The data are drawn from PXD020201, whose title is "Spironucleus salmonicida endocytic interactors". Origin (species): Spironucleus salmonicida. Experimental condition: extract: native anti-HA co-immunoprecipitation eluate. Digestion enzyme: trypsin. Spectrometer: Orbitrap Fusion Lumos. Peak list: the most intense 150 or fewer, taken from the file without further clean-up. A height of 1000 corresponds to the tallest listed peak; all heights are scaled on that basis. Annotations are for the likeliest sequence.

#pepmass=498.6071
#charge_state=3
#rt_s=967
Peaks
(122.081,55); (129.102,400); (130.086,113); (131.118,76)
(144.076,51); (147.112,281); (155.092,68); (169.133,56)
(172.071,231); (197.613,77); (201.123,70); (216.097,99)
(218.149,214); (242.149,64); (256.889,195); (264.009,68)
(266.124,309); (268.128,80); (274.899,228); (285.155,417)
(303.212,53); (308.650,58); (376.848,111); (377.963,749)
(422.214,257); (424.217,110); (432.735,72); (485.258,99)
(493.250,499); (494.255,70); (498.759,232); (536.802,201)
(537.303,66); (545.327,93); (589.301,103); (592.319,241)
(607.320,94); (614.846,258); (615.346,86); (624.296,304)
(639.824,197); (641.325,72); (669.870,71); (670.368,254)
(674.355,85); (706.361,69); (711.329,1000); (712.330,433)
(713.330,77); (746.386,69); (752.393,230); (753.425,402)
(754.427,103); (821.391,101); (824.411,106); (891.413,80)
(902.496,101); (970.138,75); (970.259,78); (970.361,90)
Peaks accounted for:
- y1, 147.112
- y2, 218.149
- y5, 545.327
- y8, 902.496
- y10++, 536.802
- y12++, 614.846
- b2, 266.124
- b4, 422.214
- b5, 493.250
- b6, 592.319
- b7, 706.361
- b8, 821.391
- b11++, 589.301
- b13++, 674.355
- y1-H2O, 129.102
- y1-NH3, 130.086
- y2-NH3, 201.123
- y13-H2O++, 669.870
- y13-NH3++, 670.368
- b5 iso1, 494.255
- y10++ iso1, 537.303
- y12++ iso1, 615.346
Possible sequences:
1. HQGVAVNDKVEVAK - 99%
Monoisotopic mass: 1492.7998 Da
Precursor error: -0.2 ppm
Backbone bonds with an ion: 10 of 13
Neutral mass: 1492.799 Da
Likely also present: NGISAENYK (2+, m/z 498.24): b2 172.071, b3 285.155, y3 424.217, y5 624.296, y6 711.329, y7 824.411